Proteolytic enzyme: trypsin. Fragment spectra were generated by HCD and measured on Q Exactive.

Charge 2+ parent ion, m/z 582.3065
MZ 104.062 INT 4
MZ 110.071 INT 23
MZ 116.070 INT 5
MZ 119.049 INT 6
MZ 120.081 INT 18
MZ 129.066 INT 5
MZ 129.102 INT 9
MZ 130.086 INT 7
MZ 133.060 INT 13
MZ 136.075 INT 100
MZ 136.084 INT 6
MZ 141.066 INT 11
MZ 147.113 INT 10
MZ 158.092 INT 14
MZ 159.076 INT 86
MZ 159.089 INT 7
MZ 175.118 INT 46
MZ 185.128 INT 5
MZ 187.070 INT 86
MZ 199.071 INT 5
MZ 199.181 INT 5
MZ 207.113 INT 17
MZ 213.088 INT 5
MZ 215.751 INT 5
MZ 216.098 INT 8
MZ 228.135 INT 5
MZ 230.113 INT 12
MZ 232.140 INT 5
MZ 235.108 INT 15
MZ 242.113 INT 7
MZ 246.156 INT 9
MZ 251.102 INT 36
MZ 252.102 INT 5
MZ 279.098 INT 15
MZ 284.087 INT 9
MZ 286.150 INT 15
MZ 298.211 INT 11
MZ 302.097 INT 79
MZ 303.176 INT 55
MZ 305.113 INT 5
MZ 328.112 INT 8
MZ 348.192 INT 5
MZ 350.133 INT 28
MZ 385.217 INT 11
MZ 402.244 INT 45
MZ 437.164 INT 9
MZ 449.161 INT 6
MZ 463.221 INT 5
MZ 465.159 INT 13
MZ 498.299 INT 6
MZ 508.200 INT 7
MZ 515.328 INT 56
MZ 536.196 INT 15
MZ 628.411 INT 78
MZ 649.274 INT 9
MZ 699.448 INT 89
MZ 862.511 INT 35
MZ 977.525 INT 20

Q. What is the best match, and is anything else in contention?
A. DADYALLVGAR
ID confidence: firm, 99%
Competing matches: none

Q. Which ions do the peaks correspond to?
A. 129.066 -> internal GA, 136.075 -> immonium Y, 158.092 -> y(1)-17, 159.076 -> a(2), 175.118 -> y(1), 185.128 -> internal AL, 187.070 -> b(2), 207.113 -> internal YA-28, 228.135 -> internal VGA, 235.108 -> internal YA, 246.156 -> y(2), 251.102 -> internal DY-28, 279.098 -> internal DY, 284.087 -> b(3)-18, 286.150 -> y(3)-17, 298.211 -> internal ALL, 302.097 -> b(3), 303.176 -> y(3), 348.192 -> internal YAL, 350.133 -> internal ADY, 385.217 -> y(4)-17, 402.244 -> y(4), 437.164 -> a(4), 465.159 -> b(4), 498.299 -> y(5)-17, 508.200 -> a(5), 515.328 -> y(5), 536.196 -> b(5), 628.411 -> y(6), 649.274 -> b(6), 699.448 -> y(7), 862.511 -> y(8)